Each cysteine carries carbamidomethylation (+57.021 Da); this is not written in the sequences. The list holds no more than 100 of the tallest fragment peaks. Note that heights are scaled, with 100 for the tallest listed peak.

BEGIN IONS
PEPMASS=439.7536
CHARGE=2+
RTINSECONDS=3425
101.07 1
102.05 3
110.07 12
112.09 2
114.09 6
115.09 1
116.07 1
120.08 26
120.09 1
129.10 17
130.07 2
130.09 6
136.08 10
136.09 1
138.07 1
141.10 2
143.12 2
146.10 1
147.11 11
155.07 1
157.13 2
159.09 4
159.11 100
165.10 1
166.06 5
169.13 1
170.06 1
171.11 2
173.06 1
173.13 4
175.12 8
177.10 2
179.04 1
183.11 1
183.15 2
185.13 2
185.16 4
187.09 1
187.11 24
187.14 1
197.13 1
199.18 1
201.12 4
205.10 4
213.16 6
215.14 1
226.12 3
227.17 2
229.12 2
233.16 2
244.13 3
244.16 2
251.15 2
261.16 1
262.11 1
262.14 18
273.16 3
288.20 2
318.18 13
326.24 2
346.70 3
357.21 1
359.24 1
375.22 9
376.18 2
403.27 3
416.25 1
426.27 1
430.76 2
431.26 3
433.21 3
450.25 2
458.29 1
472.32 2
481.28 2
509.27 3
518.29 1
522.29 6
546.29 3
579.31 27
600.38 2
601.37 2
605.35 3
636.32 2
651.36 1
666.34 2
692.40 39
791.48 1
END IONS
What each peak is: 147.11 is y1 +K | 262.14 is y2 +D | 375.22 is y3 +I | 522.29 is y4 +F | 579.31 is y5 +G | 692.40 is y6 +I | 346.70 is y6++ | 187.11 is b2 +SV | 357.21 is b4 +IG | 129.10 is y1-H2O | 130.09 is y1-NH3 | 244.13 is y2-H2O | 159.11 is a2 | 143.12 is internal-IG-CO | 171.11 is internal-IG | 177.10 is internal-GF-CO | 185.16 is internal-VI-CO | 201.12 is internal-ID-CO | 205.10 is internal-GF | 213.16 is internal-VI | 229.12 is internal-ID | 233.16 is internal-FI-CO | 261.16 is internal-FI | 318.18 is internal-IGF | 376.18 is internal-FID | 433.21 is internal-GFID | 120.08 is Imm-F
Peptide candidates:
* SVIGFIDK (confidence 0.99)
Mods: none | Formula: C41H67N9O12 | Calculated monoisotopic mass: 877.4909 Da | Explained intensity: 71% | Backbone bonds with an ion: 6 of 7 | Organism: Homo sapiens | Neutral mass: 877.493 Da | Residues whose order the peaks leave open: S1-V2

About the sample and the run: Source organism: Homo sapiens. The sample: material: cells; treatment: bait: FLAG-S-USP46; extract: tandem affinity purification (anti-FLAG then S-protein). Protease: trypsin. Spectra from Q Exactive, fragmentation method HCD.